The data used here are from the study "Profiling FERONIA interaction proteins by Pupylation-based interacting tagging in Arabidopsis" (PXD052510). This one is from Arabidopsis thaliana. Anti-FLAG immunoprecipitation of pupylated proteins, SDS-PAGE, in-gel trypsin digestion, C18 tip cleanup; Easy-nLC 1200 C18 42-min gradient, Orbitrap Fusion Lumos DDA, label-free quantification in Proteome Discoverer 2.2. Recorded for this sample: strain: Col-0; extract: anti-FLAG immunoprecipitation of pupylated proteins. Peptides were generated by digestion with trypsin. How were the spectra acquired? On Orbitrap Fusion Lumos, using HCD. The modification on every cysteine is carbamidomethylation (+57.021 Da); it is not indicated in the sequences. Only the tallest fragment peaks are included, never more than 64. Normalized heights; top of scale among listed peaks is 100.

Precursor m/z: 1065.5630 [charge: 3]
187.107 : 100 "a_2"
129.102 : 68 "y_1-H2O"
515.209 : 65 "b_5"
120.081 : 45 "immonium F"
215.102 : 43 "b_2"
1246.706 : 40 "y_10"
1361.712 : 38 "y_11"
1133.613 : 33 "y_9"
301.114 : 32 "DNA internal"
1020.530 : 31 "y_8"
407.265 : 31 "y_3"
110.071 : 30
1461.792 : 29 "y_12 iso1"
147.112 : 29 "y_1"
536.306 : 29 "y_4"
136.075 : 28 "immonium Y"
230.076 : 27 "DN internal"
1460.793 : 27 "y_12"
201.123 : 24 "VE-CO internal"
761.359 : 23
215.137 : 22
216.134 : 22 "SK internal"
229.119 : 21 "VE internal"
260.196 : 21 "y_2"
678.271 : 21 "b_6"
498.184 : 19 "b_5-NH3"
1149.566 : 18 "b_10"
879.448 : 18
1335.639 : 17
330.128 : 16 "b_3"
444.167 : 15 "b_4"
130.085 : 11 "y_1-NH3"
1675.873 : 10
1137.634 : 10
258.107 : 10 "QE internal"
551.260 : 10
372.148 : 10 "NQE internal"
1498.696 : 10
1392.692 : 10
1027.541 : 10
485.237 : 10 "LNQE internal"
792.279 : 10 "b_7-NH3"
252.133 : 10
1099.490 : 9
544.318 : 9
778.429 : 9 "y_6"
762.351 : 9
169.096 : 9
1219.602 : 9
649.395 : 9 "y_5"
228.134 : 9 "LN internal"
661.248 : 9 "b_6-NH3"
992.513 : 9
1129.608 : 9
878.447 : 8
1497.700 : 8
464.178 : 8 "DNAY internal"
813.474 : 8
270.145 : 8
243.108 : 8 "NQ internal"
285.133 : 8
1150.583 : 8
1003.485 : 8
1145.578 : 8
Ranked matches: {"DVDNAYMIKVELQSKVDLLNQEIEFLK": "99%"}
Mods: none
Calculated monoisotopic mass: 3193.6581 Da
Precursor error: +2.8 ppm
Explained intensity: 76%
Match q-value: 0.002
Source protein: Keratin, type II cytoskeletal 2 epidermal (KRT2, P35908)